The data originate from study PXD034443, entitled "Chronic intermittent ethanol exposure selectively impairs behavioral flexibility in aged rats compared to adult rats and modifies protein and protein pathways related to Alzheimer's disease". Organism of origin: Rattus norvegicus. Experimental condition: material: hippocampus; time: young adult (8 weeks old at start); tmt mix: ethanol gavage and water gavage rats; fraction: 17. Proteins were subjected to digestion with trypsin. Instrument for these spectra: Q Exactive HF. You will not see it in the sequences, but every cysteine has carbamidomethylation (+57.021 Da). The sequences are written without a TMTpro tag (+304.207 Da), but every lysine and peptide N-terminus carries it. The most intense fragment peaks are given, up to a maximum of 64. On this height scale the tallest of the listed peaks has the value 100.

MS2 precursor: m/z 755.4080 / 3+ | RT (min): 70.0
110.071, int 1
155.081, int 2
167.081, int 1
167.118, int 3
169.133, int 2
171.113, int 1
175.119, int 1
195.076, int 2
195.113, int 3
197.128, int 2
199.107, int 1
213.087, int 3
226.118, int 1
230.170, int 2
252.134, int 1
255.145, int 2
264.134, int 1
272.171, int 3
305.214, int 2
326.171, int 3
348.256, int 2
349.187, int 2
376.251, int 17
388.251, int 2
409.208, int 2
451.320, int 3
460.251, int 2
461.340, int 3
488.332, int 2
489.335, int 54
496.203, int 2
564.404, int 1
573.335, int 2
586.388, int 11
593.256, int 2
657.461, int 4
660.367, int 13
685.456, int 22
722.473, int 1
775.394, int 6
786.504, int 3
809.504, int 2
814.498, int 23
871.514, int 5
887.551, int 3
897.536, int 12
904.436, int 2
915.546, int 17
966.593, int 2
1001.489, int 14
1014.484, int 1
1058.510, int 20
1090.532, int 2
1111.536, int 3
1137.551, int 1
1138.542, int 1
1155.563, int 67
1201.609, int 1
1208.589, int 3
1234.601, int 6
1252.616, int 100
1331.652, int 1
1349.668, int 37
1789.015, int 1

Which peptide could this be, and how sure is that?
1) ALPVETPPPGPEDSLSTPR 99%

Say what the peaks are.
{"155.081": "internal-PG", "167.118": "internal-PP-CO", "169.133": "internal-PV-CO", "171.113": "internal-TP-CO", "175.119": "y1", "195.113": "internal-PP", "197.128": "internal-PV", "199.107": "internal-TP", "252.134": "internal-PPG", "255.145": "y2-NH3", "272.171": "y2", "305.214": "cleaved tag", "326.171": "internal-PVE", "348.256": "a1", "349.187": "internal-PPPG", "376.251": "b1", "460.251": "y4", "461.340": "a2", "489.335": "b2", "496.203": "internal-PGPED", "573.335": "y5", "586.388": "b3", "593.256": "internal-PPGPED", "657.461": "a4", "660.367": "y6", "685.456": "b4", "775.394": "y7", "786.504": "a5", "814.498": "b5", "887.551": "a6", "897.536": "b6-H2O", "904.436": "y8", "915.546": "b6", "1001.489": "y9", "1058.510": "y10", "1137.551": "y11-H2O", "1138.542": "y11-NH3", "1155.563": "y11", "1234.601": "y12-H2O", "1252.616": "y12", "1331.652": "y13-H2O", "1349.668": "y13"}